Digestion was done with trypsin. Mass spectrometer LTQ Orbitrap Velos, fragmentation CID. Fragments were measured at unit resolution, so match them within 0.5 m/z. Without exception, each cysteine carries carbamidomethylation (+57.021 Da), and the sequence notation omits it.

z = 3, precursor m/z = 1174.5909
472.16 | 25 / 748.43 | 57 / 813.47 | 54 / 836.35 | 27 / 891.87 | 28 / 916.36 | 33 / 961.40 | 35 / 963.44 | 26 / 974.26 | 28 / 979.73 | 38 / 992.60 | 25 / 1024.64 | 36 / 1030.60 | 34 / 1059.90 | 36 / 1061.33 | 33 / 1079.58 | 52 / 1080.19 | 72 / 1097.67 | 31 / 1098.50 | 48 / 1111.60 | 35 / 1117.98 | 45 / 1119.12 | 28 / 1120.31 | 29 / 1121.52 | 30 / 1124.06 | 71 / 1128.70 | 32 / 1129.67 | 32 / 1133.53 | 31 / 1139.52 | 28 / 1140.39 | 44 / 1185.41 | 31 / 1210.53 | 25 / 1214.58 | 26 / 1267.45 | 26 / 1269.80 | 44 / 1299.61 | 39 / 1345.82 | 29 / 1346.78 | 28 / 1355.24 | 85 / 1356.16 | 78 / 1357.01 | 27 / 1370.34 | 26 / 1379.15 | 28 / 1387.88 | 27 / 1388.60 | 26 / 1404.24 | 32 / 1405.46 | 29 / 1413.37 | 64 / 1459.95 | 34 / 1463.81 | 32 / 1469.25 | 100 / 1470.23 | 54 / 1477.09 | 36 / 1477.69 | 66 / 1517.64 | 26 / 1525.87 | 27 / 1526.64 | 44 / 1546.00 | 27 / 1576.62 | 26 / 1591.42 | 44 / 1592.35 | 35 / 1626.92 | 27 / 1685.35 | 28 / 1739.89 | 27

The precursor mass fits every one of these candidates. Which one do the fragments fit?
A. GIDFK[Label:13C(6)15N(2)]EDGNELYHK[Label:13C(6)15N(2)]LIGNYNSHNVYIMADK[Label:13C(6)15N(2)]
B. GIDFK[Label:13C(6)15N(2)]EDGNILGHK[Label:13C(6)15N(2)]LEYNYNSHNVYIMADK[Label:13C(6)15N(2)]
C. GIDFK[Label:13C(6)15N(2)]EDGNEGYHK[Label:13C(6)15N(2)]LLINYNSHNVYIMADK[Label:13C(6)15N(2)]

B

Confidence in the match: 90%
Marked peaks: y4 at 472.16 | y6 at 748.43 | b7 at 813.47 | b16++ at 891.87 | y8 at 961.40 | b18++ or y26+++ at 1030.60 | y17++ at 1059.90 | b27+++ at 1061.33 | y27+++ or b10-H2O at 1079.58 | b10 at 1097.67 | y9 at 1098.50 | y28+++ at 1117.98 | y10 at 1185.41 | b11 at 1210.53 | b12 at 1267.45 | y21++ at 1269.80 | y11 at 1299.61 | y23++ at 1355.24 | b24-NH3++ or b24-H2O++ at 1379.15 | b24++ at 1387.88 | b25++ at 1469.25 | y25++ at 1477.69 | b26++ at 1525.87 | y13 at 1576.62 | b27++ at 1591.42 | b28++ at 1626.92 | y14 at 1739.89